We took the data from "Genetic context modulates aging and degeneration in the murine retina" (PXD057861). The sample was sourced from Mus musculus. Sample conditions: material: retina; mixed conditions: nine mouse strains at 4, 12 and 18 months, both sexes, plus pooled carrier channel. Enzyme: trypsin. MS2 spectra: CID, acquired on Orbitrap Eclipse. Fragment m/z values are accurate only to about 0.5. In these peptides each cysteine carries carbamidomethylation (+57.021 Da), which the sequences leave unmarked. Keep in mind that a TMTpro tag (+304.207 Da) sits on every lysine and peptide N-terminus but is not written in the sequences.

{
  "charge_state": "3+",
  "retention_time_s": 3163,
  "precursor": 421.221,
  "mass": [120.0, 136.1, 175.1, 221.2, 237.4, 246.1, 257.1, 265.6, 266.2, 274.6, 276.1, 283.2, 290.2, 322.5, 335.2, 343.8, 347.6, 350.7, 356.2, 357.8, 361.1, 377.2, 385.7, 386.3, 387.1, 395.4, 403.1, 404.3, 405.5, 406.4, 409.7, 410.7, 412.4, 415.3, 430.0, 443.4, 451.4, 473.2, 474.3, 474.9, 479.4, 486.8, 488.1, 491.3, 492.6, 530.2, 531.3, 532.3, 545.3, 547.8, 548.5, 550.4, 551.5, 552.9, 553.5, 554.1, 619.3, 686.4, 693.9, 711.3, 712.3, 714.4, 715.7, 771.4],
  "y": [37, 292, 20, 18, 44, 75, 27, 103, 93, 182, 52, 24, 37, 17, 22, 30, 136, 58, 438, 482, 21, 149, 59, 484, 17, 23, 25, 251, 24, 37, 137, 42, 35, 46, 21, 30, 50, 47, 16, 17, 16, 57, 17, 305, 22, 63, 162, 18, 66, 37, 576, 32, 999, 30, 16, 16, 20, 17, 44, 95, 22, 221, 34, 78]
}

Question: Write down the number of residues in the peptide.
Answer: Number of residues: 8.

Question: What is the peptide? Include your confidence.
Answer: VFYGNSDR (99%)

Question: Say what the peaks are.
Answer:
  175.1 y1 +R
  290.2 y2 +D
  377.2 y3 +S
  491.3 y4 +N
  274.6 y5++ +G
  711.3 y6 +Y
  356.2 y6++
  404.3 b1 +V
  551.5 b2 +F
  714.4 b3 +Y
  357.8 b3++
  771.4 b4 +G
  386.3 b4++
  443.4 b5++ +N
  486.8 b6++ +S
  473.2 y4-H2O
  530.2 y5-H2O
  531.3 y5-NH3
  265.6 y5-H2O++
  120.0 immonium F
  136.1 immonium Y
  405.5 b1 M+1
  474.3 y4-H2O M+1
  532.3 y5-NH3 M+1
  712.3 y6 M+1